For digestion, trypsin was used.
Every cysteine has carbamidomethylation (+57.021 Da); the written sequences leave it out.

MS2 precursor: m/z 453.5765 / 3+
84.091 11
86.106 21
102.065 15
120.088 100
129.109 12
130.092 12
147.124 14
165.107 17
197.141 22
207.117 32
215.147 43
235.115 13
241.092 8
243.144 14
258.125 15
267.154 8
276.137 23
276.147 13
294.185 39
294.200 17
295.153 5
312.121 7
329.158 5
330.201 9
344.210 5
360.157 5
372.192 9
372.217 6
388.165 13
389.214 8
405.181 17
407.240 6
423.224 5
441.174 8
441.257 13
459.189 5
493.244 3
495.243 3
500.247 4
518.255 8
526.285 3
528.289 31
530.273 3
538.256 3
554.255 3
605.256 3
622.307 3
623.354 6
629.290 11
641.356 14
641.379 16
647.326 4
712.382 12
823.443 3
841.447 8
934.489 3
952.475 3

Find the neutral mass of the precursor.
Computed: 1357.708 Da. Method: (m/z − 1.00728) × 3.

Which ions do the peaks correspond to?
294.19 = y2 +FK | 441.26 = y3 +F | 528.29 = y4 +S | 641.36 = y5 +L | 712.38 = y6 +A | 841.45 = y7 +E | 243.14 = b2 +EI | 518.26 = b4 +FQ | 647.33 = b5 +E | 623.35 = y5-H2O | 823.44 = y7-H2O | 952.48 = y8-NH3 | 372.19 = b3-H2O | 500.25 = b4-H2O | 629.29 = b5-H2O | 215.15 = a2 | 405.18 = int. FQE

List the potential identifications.
EIFQEALSFFK (prob. 99%)

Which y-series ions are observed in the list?
y2, y3, y4, y5, y6 and y7.

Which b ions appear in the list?
b2, b4 and b5.

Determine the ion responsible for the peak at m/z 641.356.
At m/z 641.356: y5, corresponding to the last 5 residues (LSFFK), charge 1+.